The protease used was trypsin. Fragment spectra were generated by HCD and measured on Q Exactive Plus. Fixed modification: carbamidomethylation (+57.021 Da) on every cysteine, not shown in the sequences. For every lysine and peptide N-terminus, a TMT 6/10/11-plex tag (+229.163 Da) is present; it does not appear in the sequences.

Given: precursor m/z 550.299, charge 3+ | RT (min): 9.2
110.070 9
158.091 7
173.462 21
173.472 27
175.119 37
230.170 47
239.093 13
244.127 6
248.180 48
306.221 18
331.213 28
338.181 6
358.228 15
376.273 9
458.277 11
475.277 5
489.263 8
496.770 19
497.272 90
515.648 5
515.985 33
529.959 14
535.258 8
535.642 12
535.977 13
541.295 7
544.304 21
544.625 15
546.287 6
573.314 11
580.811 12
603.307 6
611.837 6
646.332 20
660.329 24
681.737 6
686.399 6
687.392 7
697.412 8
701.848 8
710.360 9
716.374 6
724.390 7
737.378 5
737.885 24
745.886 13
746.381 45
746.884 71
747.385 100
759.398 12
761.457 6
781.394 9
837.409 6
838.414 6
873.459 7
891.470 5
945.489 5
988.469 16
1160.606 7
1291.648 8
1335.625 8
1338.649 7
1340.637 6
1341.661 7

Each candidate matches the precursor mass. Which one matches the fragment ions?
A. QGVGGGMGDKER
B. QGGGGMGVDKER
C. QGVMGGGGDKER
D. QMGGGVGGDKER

The answer is D, QMGGGVGGDKER.

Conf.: 99%
Marked peaks: y1-NH3 158.091, y1 175.119, tag ion 230.170, y3++ 331.213, b1 358.228, b2 489.263, precursor-H2O+++ 544.304, precursor-NH3+++ 544.625, b3 546.287, y10++ 580.811, b4 603.307, y11++ 646.332, b5 660.329, b11++ 737.885, b6 759.398, y6-NH3 873.459, b9 988.469, y10 1160.606, y11 1291.648